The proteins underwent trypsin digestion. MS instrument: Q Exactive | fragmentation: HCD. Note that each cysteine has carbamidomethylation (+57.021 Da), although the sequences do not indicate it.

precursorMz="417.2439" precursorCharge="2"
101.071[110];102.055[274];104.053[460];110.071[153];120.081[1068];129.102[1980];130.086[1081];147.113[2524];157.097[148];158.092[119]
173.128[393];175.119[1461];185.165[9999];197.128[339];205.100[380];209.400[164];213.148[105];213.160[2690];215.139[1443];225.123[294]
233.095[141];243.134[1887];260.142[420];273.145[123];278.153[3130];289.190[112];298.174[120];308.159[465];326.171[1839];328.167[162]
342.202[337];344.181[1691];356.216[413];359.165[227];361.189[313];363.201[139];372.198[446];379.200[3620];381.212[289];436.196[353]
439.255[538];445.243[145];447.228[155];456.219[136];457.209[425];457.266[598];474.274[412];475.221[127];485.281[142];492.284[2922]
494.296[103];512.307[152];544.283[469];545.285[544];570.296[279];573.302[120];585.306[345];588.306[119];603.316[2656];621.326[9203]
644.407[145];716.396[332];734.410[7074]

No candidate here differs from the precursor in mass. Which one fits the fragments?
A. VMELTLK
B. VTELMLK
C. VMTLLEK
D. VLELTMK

D; VLELTMK. Matches among the b and y ions: 2 for A, 2 for B, 3 for C and 8 for D.

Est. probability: 0.99
Peak identities: 102.055 -> immonium E | 104.053 -> immonium M | 129.102 -> y1-H2O | 130.086 -> y1-NH3 | 147.113 -> y1 | 185.165 -> a2 | 197.128 -> int. LT-H2O | 205.100 -> int. TM-CO | 213.160 -> b2 | 215.139 -> int. LT | 225.123 -> int. LE-H2O | 233.095 -> int. TM | 243.134 -> int. LE | 260.142 -> y2-H2O | 278.153 -> y2 | 326.171 -> int. ELT-H2O | 342.202 -> b3 | 344.181 -> int. ELT | 356.216 -> int. LEL | 361.189 -> y3-H2O | 379.200 -> y3 | 457.266 -> int. LELT | 474.274 -> y4-H2O | 475.221 -> int. ELTM | 492.284 -> y4 | 603.316 -> y5-H2O | 621.326 -> y5 | 716.396 -> y6-H2O | 734.410 -> y6